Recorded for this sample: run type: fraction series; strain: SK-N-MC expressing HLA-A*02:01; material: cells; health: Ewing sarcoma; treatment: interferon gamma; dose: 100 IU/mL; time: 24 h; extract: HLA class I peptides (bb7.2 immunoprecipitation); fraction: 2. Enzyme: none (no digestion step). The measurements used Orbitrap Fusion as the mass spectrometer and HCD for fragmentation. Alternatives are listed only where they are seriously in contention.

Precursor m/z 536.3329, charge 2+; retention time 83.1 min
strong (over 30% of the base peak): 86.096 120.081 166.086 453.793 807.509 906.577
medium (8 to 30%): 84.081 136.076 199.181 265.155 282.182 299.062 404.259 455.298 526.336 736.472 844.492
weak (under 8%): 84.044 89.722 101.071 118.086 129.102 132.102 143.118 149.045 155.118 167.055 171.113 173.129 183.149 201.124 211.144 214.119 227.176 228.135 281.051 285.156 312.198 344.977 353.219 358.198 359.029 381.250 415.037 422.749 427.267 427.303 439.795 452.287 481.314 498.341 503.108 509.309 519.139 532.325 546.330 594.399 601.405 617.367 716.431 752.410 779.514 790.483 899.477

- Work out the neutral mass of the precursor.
  Take the m/z, subtract 1.00728, multiply what remains by 2, and you get 1070.651 Da.

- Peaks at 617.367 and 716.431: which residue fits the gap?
  Gap: 99.064 | Match: valine (V) | Residue mass: 99.068

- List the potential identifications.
  KLNVAPLAVF
Confidence: high

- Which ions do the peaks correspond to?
  imm(K-NH3) = 84.081; imm(L/I) = 86.096; imm(F) = 120.081; internal VA-CO = 143.118; y1+ = 166.086; internal VA = 171.113; internal PL-CO = 183.149; internal PL = 211.144; internal NV = 214.119; internal LN = 228.135; y2+ = 265.155; internal APL = 282.182; internal NVA = 285.156; b6++ = 312.198; internal APLA = 353.219; internal VAPL = 381.250; b8++ = 404.259; a4+ = 427.303; b9++ = 453.793; b4+ = 455.298; a5+ = 498.341; b5-NH3+ = 509.309; b5+ = 526.336; y5+ = 546.330; y6+ = 617.367; y7+ = 716.431; b7+ = 736.472; a8+ = 779.514; b8-NH3+ = 790.483; b8+ = 807.509; b9+ = 906.577

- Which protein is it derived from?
  Mitotic-spindle organizing protein 2A (MZT2A, Q6P582), residues 64 to 73 (shared; other genes: 1).

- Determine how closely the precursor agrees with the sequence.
  The error is +2.3 ppm relative to the theoretical m/z of 536.3317.